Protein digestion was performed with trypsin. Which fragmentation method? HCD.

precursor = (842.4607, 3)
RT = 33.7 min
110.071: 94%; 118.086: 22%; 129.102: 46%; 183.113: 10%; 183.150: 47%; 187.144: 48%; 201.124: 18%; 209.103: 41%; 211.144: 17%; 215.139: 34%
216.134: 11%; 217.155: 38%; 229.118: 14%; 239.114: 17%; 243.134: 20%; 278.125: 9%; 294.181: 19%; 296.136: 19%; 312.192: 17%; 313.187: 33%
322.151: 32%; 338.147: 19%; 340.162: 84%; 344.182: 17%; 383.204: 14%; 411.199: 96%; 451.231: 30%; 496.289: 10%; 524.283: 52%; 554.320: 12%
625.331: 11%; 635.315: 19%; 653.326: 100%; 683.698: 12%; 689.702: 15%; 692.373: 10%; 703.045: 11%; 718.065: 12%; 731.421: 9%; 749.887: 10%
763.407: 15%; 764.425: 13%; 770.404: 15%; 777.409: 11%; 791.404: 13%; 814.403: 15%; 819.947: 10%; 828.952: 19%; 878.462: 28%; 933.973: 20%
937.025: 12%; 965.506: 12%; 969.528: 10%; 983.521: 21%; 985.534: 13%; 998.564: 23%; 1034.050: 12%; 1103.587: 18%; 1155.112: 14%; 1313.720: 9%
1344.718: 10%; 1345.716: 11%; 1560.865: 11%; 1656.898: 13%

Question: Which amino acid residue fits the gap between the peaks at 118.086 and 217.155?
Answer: For a gap of 99.069, the match is valine (V), with residue mass 99.068.

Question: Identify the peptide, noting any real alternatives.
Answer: TTHALEPSKPLAHDEKPITIEVV 99%

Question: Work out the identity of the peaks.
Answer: b6 (653.326); b4 (411.199); imm. H (110.071); b3 (340.162); b5 (524.283); internal IT-CO (187.144); internal PL-CO (183.150); internal HA (209.103); y2 (217.155); internal IT (215.139); internal PSK (313.187); b3-H2O (322.151); internal HALE (451.231); b16++ (878.462); y1 (118.086); b18++ (983.521); internal LE (243.134); b6-H2O (635.315); internal PIT-H2O (294.181); internal EV-CO (201.124); internal PL (211.144); internal TIE (344.182); internal TH (239.114); internal PIT (312.192); b15++ (814.403); a4 (383.204); b21++ (1155.112); internal EV (229.118); y17++ (937.025); internal PITIE (554.320); b9 (965.506); b19++ (1034.050); internal SK (216.134); a6 (625.331); y14 (1560.865); a5 (496.289); b14++ (749.887); b13++ (692.373)

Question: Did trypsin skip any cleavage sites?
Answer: Zero missed sites.

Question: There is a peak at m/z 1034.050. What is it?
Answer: Identity of m/z 1034.050: b19++ - the first 19 residues (TTHALEPSKPLAHDEKPIT), charge 2+.